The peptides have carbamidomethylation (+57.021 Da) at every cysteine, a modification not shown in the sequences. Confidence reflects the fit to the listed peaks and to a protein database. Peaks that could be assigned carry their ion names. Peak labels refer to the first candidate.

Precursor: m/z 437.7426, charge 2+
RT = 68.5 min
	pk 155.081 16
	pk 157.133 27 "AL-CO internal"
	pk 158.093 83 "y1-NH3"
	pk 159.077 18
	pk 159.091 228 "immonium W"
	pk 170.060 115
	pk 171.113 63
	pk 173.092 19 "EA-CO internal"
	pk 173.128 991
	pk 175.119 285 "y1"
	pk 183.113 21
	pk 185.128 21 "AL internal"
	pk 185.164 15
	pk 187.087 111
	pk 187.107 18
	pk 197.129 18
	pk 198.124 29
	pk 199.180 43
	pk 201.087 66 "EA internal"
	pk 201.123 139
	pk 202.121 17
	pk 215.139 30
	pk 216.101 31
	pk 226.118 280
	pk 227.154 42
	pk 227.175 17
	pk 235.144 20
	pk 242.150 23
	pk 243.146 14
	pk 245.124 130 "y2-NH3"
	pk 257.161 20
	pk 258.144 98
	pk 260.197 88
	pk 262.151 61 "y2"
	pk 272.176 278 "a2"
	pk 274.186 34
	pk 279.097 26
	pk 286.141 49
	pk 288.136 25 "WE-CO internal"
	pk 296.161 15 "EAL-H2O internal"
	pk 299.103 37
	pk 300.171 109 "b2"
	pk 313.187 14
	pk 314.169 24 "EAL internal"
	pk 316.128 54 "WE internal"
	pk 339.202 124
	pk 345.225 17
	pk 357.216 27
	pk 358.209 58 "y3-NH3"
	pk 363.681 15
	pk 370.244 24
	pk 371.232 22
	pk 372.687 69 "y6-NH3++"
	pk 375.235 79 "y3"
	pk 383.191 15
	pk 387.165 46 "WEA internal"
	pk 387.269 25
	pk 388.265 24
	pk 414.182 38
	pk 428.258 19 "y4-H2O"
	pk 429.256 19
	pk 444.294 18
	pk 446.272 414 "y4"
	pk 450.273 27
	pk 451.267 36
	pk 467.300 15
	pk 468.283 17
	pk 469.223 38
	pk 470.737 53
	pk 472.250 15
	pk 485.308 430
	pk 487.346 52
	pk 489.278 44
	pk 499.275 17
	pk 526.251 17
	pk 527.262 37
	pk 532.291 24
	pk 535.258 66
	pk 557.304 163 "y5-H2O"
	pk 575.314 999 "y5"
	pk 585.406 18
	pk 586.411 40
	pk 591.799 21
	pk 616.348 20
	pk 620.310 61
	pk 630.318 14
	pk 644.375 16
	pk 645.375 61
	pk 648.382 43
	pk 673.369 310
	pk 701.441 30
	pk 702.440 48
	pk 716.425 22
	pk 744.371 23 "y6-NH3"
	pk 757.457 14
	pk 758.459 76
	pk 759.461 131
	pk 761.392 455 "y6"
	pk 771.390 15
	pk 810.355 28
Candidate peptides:
- IWEALSR, probability 99%
Elemental formula: C40H63N11O11
Precursor mass error: -0.2 ppm
Bonds covered: 6 of 6
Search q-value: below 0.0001
Source protein: Peptidoglycan binding protein, putative (SPO1929, Q5LS41)
Residues: 521-527
Species: Ruegeria pomeroyi
Likely co-fragmented peptide: SIGMPQLK/2 at m/z 437.25, with b2 201.123, b3 258.144, y2 260.197, y4 485.308, y5 616.348, y6 673.369

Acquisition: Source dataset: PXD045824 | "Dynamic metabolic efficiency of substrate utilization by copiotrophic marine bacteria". Species in the dataset: Alteromonas macleodii and Ruegeria pomeroyi DSS-3. Sample details: strain: DSS-3; material: cells; medium: glucose + acetate. The digest was prepared with trypsin. Spectra were acquired on Orbitrap Fusion.